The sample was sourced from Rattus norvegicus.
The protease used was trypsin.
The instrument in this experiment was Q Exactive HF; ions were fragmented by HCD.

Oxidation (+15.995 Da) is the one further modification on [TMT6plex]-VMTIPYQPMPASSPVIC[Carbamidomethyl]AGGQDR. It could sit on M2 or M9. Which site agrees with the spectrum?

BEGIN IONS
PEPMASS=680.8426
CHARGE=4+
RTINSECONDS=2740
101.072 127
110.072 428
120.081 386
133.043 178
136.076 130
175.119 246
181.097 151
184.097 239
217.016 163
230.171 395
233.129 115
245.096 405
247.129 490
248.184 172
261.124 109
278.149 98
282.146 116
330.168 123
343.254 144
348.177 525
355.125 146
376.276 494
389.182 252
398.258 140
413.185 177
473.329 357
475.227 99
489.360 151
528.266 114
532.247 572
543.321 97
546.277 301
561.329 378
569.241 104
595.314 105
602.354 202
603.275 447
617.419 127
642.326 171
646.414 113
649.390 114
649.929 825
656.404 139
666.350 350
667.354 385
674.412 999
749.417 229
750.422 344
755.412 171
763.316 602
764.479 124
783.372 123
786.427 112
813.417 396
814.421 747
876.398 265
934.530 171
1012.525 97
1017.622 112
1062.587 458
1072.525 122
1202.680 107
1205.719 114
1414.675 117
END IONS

Site: M9. Peptide: [TMT6plex]-VMTIPYQPM[Oxidation]PASSPVIC[Carbamidomethyl]AGGQDR. b3 at 561.329, b4 at 674.412 and b7 at 1062.587 can be explained by M9 but not by M2.

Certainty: confident
Fragment ions: 101.072 imm. Q | 133.043 imm. C(cam) | 136.076 imm. Y | 175.119 y1 | 230.171 whole tag | 389.182 int(PYQ) | 413.185 int(PM[Oxidation]PA) | 475.227 y4 | 532.247 y5 | 543.321 b3-H2O | 561.329 b3 | 646.414 a4 | 656.404 b4-H2O | 674.412 b4 | 763.316 y7 | 876.398 y8 | 934.530 b6 | 1062.587 b7 | 1072.525 y10 | 1414.675 y14